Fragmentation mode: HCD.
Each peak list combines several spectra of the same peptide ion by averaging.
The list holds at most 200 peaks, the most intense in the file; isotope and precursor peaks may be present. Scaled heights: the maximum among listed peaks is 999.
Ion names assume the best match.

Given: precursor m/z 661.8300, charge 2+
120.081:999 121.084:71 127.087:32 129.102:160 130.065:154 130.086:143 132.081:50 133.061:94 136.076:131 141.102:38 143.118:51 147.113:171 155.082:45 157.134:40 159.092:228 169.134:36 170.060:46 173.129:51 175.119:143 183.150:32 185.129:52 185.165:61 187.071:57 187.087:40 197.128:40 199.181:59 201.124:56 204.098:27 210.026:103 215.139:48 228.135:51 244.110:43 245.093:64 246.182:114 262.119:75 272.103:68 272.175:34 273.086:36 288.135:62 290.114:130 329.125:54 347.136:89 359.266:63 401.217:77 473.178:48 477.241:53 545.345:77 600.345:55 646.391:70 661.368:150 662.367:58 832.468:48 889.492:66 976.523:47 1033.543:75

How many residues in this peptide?
Number of residues: 11.

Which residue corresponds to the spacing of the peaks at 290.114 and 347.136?
The spacing comes out at 57.022. That corresponds to glycine (G), residue mass 57.021.

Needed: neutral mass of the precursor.
1321.645 Da, the result of (m/z minus 1.00728) times 2.

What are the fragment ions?
147.113 y1 +K
246.182 y2 +V
359.266 y3 +L
545.345 y4 +W
646.391 y5 +T
832.468 y6 +W
889.492 y7 +G
976.523 y8 +S
1033.543 y9 +G
290.114 b2 +(fo)-NF
347.136 b3 +G
129.102 y1-H2O
130.086 y1-NH3
272.103 b2-H2O
273.086 b2-NH3
329.125 b3-H2O
473.178 b5-H2O
262.119 a2
244.110 GW internal
288.135 WT internal
401.217 TWL internal
120.081 imm(F)
159.092 imm(W)
121.084 imm(F) isotope

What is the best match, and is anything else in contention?
(fo)-NFGSGWTWLVK - very strong

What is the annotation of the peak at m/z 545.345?
m/z 545.345 corresponds to y4, i.e. the last 4 residues (WLVK), charge 1+.